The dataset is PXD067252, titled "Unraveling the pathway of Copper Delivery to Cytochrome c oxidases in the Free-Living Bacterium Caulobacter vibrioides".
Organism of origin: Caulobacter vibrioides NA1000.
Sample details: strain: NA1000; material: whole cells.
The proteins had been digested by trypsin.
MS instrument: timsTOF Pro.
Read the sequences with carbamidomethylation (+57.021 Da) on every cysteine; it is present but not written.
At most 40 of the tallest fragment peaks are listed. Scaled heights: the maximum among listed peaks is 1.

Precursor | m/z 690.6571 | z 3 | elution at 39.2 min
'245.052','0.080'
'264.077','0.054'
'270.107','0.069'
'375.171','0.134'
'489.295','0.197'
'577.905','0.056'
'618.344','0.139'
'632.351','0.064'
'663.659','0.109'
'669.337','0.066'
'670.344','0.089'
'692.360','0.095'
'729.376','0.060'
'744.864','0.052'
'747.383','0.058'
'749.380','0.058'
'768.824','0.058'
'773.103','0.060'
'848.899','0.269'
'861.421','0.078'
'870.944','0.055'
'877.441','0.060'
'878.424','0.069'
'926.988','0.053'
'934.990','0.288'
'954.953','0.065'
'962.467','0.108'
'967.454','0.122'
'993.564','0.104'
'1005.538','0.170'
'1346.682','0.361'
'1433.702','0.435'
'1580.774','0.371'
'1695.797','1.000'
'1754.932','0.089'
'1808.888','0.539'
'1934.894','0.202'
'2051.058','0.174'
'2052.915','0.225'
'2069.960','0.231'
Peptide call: M(ox)NLDFSPEDLAFRDEVR, probability 90%
Modified residues: oxidation on M1
Explained intensity: 49%
Source protein: Acyl-CoA dehydrogenase (CCNA_01368, A0A0H3C7R5)
Taxon: Caulobacter vibrioides
Measured neutral mass: 2068.949 Da
Stretches of unproven order: M1-N2, P7-D9, L10-R17
Peak assignments: 375.17 = b3; 1005.54 = y8; 1346.68 = y11; 1433.70 = y12; 1580.77 = y13; 1695.80 = y14; 1808.89 = y15; 2069.96 = parent